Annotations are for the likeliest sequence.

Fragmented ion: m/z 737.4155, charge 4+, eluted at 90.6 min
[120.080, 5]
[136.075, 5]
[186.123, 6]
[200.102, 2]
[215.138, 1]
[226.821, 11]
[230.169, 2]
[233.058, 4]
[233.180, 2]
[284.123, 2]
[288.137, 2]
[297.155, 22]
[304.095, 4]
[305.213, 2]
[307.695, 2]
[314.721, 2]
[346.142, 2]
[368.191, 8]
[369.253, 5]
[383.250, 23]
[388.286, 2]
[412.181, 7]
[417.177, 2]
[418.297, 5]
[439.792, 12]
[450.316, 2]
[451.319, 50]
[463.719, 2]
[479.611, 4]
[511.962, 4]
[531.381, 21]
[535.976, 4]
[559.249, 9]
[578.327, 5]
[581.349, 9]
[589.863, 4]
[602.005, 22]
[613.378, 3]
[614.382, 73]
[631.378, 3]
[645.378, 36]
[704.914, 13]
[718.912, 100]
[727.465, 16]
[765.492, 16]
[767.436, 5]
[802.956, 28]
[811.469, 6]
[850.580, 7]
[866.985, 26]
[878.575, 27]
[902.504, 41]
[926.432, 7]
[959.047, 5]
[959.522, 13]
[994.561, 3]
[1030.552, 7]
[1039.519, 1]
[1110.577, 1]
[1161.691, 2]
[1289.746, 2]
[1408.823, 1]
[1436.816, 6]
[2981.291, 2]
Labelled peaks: [(120.08, "imm F"), (136.08, "imm Y"), (200.10, "internal AQ"), (233.06, "internal CE"), (284.12, "internal PAD"), (288.14, "internal LAC"), (297.16, "internal PAQ"), (304.10, "internal ACE"), (305.21, "cleaved tag"), (307.70, "y(2) 2+"), (346.14, "internal CEL"), (368.19, "internal PAQA"), (383.25, "b(4) 2+"), (412.18, "internal PADQ"), (417.18, "internal LACE"), (418.30, "b(1)"), (439.79, "b(5) 2+"), (451.32, "y(1)"), (531.38, "b(2)"), (559.25, "internal PADQF"), (581.35, "b(8) 2+"), (614.38, "y(2)"), (645.38, "b(9) 2+"), (718.91, "b(10) 2+"), (727.47, "y(3)"), (765.49, "b(4)"), (767.44, "b(11) 2+"), (802.96, "b(12) 2+"), (850.58, "a(5)"), (866.99, "b(13) 2+"), (878.58, "b(5)"), (902.50, "b(14) 2+"), (959.05, "b(15) 2+"), (959.52, "y(5)"), (994.56, "b(16) 2+"), (1030.55, "y(6)"), (1161.69, "b(8)"), (1289.75, "b(9)"), (1408.82, "a(10)"), (1436.82, "b(10)")]
Assignment: (tmtpro)-LLPHIPADQFPAQALACELYK(tmtpro) (near certain)
Elemental formula: C125[13C]14H218N28[15N]4O35S
Calculated mass: 2945.6334 Da
Precursor mass error: -0.2 ppm
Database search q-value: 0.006
Residues the ladder does not order: P3-H4, P6-D8, C17-E18

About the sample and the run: The digesting enzyme was trypsin. The mass spectrometer was Orbitrap Fusion Lumos.